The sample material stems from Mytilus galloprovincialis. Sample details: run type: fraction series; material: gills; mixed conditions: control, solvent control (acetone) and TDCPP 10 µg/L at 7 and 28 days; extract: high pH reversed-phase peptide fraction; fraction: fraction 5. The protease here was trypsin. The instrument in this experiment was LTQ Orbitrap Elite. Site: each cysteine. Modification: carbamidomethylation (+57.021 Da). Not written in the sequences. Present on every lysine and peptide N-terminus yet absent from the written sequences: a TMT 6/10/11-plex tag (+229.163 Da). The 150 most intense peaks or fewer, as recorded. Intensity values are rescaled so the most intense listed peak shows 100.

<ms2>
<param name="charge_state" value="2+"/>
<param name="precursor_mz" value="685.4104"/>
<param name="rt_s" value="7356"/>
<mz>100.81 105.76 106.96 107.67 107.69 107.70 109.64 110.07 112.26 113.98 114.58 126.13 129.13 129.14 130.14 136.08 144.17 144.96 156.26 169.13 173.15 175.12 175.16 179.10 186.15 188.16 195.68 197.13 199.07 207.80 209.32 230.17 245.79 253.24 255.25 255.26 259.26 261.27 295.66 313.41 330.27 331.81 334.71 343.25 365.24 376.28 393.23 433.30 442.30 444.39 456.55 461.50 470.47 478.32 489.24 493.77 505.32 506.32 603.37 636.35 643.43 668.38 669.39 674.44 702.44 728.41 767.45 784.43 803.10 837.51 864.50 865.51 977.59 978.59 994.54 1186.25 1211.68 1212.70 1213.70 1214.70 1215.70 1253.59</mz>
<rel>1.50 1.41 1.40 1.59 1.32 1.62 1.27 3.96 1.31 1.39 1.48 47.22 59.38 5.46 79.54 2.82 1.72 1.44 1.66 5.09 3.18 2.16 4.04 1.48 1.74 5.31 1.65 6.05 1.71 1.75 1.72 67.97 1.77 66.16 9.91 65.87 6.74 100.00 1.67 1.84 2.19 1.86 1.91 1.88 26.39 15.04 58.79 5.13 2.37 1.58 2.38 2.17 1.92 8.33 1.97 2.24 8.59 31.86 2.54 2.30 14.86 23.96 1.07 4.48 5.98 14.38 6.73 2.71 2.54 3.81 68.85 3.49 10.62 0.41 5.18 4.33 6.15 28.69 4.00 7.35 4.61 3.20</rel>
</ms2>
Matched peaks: {"376.28": "y1 +K", "505.32": "y2 +E", "668.38": "y3 +Y", "767.45": "y4 +V", "864.50": "y5 +P", "977.59": "y6 +L", "393.23": "b1 +Y", "506.32": "b2 +L", "603.37": "b3 +P", "702.44": "b4 +V", "994.54": "b6 +YE", "365.24": "a1", "478.32": "a2", "674.44": "a4", "489.24": "int PVYE", "136.08": "imm. Y", "230.17": "intact tag", "126.13": "tag reporter", "129.13": "tag reporter", "129.14": "tag reporter", "130.14": "tag reporter", "669.39": "y3 isotope", "865.51": "y5 isotope", "978.59": "y6 isotope"}
Candidates:
1. YLPVYEK - secure
Modified residues: only the fixed ones
Formula: C61[13C]8H106N10[15N]2O16
Precursor error: +0.3 ppm
Explained intensity: 56%
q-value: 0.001
From protein: Glutathione S-transferase alpha (J7IAK1)
Position in protein: 127-133
Species: Mytilus galloprovincialis
Order not fixed by the main ion series: none